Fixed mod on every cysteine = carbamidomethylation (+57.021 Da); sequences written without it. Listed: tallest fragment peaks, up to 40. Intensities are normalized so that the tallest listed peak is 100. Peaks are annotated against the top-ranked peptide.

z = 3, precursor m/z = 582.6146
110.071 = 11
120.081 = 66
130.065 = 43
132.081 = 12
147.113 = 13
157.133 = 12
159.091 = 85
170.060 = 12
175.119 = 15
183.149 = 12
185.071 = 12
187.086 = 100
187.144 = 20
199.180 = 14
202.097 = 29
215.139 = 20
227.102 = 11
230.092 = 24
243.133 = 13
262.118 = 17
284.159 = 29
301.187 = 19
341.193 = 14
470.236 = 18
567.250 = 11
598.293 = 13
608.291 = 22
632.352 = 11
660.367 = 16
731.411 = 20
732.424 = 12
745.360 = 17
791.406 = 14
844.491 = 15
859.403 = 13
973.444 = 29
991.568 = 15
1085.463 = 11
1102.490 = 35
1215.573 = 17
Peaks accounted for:
110.071: imm. H
120.081: imm. F
147.113: y(1)+
159.091: imm. W
187.144: internal TI-CO
202.097: a(1)+
215.139: internal TI
230.092: b(1)+
243.133: internal IE
262.118: internal NF
341.193: y(3)+
470.236: y(4)+
598.293: y(5)+
608.291: y(10)++
745.360: y(6)+
859.403: y(7)+
973.444: y(8)+
1085.463: y(9)-NH3+
1102.490: y(9)+
1215.573: y(10)+
Rank 1: [Carbamyl]-WSTIIENNFQEGHK (very strong, 99%)
PTMs: carbamylation on the N-terminus | Formula: C77H112N22O25 | Intensity explained: 55% | Protein's organism: Homo sapiens | Order taken from the database: S2-I4, G12-H13

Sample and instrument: The specimen is from Homo sapiens. Recorded for this sample: material: cell line; strain: KURAMOCHI. The proteins were cleaved with trypsin. Precursors were fragmented using HCD.